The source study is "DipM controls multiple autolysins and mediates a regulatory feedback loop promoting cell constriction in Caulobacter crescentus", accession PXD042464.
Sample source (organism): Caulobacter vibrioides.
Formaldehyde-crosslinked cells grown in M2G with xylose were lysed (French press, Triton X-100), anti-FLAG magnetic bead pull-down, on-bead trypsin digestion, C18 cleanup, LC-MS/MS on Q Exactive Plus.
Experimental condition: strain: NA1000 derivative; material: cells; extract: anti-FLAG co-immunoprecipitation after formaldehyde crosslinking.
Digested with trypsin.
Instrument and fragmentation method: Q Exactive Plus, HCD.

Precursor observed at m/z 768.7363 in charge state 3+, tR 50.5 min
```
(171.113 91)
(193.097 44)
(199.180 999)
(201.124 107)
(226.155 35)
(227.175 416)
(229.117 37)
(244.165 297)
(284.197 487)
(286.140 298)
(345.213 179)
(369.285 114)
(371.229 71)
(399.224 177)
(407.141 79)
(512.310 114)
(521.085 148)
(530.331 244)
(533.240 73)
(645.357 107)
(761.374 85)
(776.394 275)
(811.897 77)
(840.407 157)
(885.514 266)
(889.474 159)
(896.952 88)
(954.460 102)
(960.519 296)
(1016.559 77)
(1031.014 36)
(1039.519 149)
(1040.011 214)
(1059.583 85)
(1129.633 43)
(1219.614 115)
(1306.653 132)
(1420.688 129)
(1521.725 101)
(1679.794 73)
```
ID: IIGIDLGTTNSC(cam)VAIMDGKTPK
Confidence: 0.99
Other candidates: none
Chemical formula: C98H170N26O33S2; Explained intensity: 87%; Backbone bonds with an ion: 18 of 21; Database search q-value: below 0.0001; Protein's organism: Caulobacter vibrioides; Observed mass: 2303.187 Da
Peak annotations:
```
(171.113 91) internal IG
(193.097 44) unknown
(199.180 999) a2
(201.124 107) internal ID-CO
(226.155 35) y2-H2O
(227.175 416) b2
(229.117 37) internal ID
(244.165 297) y2
(284.197 487) b3
(286.140 298) internal GID
(345.213 179) y3
(369.285 114) unknown
(371.229 71) unknown
(399.224 177) internal IGID
(407.141 79) unknown
(512.310 114) b5
(521.085 148) unknown
(530.331 244) y5
(533.240 73) unknown
(645.357 107) y6
(761.374 85) y14²⁺
(776.394 275) y7
(811.897 77) y15²⁺
(840.407 157) y16²⁺
(885.514 266) unknown
(889.474 159) y8
(896.952 88) y17²⁺
(954.460 102) y18²⁺
(960.519 296) y9
(1016.559 77) unknown
(1031.014 36) b20²⁺
(1039.519 149) y20²⁺
(1040.011 214) y20²⁺ iso1
(1059.583 85) y10
(1129.633 43) unknown
(1219.614 115) y11
(1306.653 132) y12
(1420.688 129) y13
(1521.725 101) y14
(1679.794 73) y16
```